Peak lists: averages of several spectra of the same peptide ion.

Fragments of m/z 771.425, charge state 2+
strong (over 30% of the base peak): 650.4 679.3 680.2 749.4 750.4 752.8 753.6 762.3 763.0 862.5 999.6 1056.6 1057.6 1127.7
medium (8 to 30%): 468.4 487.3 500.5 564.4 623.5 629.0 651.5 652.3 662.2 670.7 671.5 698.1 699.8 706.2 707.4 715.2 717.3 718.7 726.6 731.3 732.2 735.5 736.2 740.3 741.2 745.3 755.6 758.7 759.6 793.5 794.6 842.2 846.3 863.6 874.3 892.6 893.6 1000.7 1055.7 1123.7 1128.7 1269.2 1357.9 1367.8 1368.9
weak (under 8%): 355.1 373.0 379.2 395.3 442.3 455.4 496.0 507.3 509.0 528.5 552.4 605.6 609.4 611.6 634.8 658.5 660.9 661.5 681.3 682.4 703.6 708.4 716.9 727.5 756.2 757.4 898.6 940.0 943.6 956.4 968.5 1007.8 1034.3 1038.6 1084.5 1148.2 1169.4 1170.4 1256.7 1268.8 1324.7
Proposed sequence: IATEAGHIVYNVVR - high, 99%
Molecular formula: C69H112N20O20
Calculated monoisotopic mass: 1540.8362 Da
Backbone bonds with an ion: 11 of 13
Organism: Schizosaccharomyces pombe
Residues the ladder does not order: I1-A2, N11-V12
Peak identities: 762.3 -> precursor-H2O++ | 749.4 -> y6 | 1056.6 -> y9 | 862.5 -> y7 | 999.6 -> y8 | 750.4 -> y6 13C | 650.4 -> y5 | 1127.7 -> y10 | 679.3 -> y12++ | 1057.6 -> y9 13C | 793.5 -> b8 | 863.6 -> y7 13C | 1000.7 -> y8 13C | 487.3 -> y4 | 651.5 -> y5 13C | 1128.7 -> y10 13C | 892.6 -> b9 | 564.4 -> y10++ | 1367.8 -> b13 | 500.5 -> y8++ | 1055.7 -> b10 | 893.6 -> b9 13C | 794.6 -> b8 13C | 629.0 -> y11++ | 1368.9 -> b13 13C | 1268.8 -> b12 | 1256.7 -> y11

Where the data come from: The sample comes from Schizosaccharomyces pombe. Fragmentation mode: CID. Low-resolution MS/MS; allow 0.5 m/z on fragment masses.